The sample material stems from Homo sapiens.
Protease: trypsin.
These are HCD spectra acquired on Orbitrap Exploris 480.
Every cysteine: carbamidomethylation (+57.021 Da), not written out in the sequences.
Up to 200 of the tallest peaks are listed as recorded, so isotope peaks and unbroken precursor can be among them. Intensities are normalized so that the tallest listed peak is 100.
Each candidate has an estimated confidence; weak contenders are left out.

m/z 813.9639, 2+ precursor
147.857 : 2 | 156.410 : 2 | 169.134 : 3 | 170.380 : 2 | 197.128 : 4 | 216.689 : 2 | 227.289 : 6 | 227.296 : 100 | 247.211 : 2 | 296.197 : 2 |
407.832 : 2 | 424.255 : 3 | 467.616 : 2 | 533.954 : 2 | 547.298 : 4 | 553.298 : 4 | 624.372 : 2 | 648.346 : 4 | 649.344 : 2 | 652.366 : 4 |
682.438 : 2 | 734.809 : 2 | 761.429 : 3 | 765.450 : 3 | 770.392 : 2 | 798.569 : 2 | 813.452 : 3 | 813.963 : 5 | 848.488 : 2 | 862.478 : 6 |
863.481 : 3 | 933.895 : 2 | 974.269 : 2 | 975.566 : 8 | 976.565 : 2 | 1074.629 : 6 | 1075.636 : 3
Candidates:
- PVVQEVLTITPFQR: very high, 99%
Calculated mass: 1625.9141 Da
Mass error: -0.5 ppm
Share of listed intensity explained: 35%
Bond coverage: 9 of 13
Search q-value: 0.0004
Taxon: Homo sapiens
Precursor neutral mass: 1625.913 Da
Residues the ladder does not order: P1-V2, P11-R14
Fragment ions: 169.134 a2, 197.128 b2, 296.197 b3, 424.255 b4, 547.298 y4, 553.298 b5, 624.372 a6, 648.346 y5, 649.344 y5 isotope, 652.366 b6, 761.429 y6, 765.450 b7, 813.963 prec^2+, 848.488 b8-H2O, 862.478 y7, 863.481 y7 isotope, 975.566 y8, 976.565 y8 isotope, 1074.629 y9, 1075.636 y9 isotope